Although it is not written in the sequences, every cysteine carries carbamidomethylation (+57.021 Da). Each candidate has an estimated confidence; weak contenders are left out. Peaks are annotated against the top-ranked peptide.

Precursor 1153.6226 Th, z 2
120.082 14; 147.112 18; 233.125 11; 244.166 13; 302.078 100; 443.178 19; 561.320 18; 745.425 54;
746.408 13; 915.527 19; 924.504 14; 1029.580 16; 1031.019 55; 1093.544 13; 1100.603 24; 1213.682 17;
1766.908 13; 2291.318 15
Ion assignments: 147.112: y1; 746.408: b14-NH3^2; 915.527: b8; 1029.580: b9; 1093.544: y9; 1100.603: b10; 1213.682: b11
Candidate sequences:
1. TVM(ox)VLEILNAISHALLCQHK [90%]
Formula: C101H172N28O29S2
Share of listed intensity explained: 27%
Backbone bonds with an ion: 5 of 19
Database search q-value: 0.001
Neutral mass: 2305.231 Da

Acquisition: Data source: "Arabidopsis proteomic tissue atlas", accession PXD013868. The sample was prepared from Arabidopsis thaliana. Atlas of the proteome and phosphoproteome of 30 tissues of Arabidopsis thaliana Col-0, with protein complex profiling by size-exclusion chromatography in leaf, flower and root, and a seed protein chase experiment with cycloheximide or MG132 over 8 to 24 h. Each sample was deeply fractionated offline, so runs are fractions of samples. Sample conditions: strain: Columbia-0; genotype: wild type. Proteolysis was carried out with trypsin. Acquired on Q Exactive HF with HCD.